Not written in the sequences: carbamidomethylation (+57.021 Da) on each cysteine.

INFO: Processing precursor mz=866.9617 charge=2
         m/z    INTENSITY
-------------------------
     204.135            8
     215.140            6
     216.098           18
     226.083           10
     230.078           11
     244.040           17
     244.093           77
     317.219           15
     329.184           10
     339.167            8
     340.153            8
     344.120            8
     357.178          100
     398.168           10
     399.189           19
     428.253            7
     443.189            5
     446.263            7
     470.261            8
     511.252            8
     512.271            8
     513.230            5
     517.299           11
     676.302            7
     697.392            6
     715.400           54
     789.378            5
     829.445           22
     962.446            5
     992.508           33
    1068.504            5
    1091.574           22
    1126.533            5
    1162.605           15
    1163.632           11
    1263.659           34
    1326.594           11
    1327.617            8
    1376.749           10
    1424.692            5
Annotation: none
Peptide candidates: no confident match

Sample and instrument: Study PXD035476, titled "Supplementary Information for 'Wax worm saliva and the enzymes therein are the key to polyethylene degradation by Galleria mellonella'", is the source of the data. Taxon: Galleria mellonella. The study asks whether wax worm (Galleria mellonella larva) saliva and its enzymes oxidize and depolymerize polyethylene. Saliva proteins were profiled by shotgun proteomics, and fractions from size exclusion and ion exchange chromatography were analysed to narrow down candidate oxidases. Saliva diluted in Tris-Cl/NaCl/DTT/glycerol buffer; tryptic peptides separated on Easy-nLC 1000 with PepMap C18 (15 cm), 60 min gradient; Q Exactive HF, data-dependent top-15 HCD, positive mode; Sequest/Proteome Discoverer search. Protease for the digest: trypsin. MS used: Q Exactive HF.